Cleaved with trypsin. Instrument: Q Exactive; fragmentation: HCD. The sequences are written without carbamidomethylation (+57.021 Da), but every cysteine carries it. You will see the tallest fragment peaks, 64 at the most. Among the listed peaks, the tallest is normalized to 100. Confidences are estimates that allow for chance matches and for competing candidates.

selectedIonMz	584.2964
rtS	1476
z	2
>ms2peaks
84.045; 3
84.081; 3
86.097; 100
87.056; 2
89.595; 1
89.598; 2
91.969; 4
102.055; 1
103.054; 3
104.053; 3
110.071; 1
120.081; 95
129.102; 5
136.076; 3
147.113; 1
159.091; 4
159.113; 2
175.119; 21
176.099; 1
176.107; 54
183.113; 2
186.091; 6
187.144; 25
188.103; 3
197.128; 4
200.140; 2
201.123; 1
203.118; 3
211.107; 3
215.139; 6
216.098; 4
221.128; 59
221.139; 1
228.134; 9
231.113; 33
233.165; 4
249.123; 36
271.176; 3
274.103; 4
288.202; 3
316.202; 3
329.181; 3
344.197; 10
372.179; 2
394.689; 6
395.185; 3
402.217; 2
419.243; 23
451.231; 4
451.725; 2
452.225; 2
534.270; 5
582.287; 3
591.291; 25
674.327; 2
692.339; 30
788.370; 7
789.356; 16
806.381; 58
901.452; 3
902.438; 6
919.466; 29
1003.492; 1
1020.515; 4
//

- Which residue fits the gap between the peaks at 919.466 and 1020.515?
  Taking the difference yields 101.049, in agreement with threonine (T), residue mass 101.048.

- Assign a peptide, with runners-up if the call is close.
  - FTINTGDMIR (prob. 0.99)

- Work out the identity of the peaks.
  L/I immonium 86.10 | F immonium 120.08 | a2 221.13 | y7 806.38 | b2 249.12 | b2-H2O 231.11 | y6 692.34 | y8 919.47 | y5 591.29 | int. TI-CO 187.14 | y3 419.24 | y1 175.12 | y7-NH3 789.36 | b3-H2O 344.20 | int. IN 228.13 | y7-H2O 788.37 | y7-H2O++ 394.69 | y8-NH3 902.44 | int. TI 215.14 | y4 534.27 | int. NT 216.10 | y9 1020.52 | int. TGD 274.10 | int. TI-H2O 197.13 | y8-H2O++ 451.23 | M immonium 104.05 | y7-NH3++ 395.19 | y2-NH3 271.18 | int. TIN 329.18 | y8-H2O 901.45 | y2 288.20 | int. NT-CO 188.10 | y8-NH3++ M+1 452.23 | y8-NH3++ 451.73 | y3-NH3 402.22 | int. IN-CO 200.14 | N immonium 87.06 | y6-H2O 674.33 | y9-NH3 1003.49

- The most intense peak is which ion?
  m/z 86.097 corresponds to L/I immonium, i.e. the immonium ion of leucine or isoleucine.

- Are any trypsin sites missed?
  No missed cleavages.